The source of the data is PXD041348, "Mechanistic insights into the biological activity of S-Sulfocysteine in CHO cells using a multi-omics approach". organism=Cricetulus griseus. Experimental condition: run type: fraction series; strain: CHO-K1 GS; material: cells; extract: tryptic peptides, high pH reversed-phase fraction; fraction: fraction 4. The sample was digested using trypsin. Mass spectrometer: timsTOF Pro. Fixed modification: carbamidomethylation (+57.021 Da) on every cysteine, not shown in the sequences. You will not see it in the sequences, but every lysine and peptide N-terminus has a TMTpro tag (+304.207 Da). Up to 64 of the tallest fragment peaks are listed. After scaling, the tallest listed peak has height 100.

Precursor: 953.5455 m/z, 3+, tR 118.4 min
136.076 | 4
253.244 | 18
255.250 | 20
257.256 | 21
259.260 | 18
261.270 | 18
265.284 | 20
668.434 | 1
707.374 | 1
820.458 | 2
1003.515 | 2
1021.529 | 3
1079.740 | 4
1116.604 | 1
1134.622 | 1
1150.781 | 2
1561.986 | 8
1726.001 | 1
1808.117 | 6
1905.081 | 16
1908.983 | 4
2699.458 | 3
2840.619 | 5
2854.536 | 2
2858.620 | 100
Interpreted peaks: prec+ = 2858.620, y4+ = 1079.740, Y immonium = 136.076, b6+ = 1021.529, b4+ = 820.458, y5+ = 1150.781, b6-H2O+ = 1003.515, b7-H2O+ = 1116.604, y7++ = 668.434, b7+ = 1134.622, b3+ = 707.374
Call: CELINSLYPEGQAPVKK 90%
PTMs: only the fixed ones; Chemical formula: C110[13C]21H215N25[15N]6O36S; Monoisotopic mass: 2857.6193 Da; Bond coverage: 7 of 16; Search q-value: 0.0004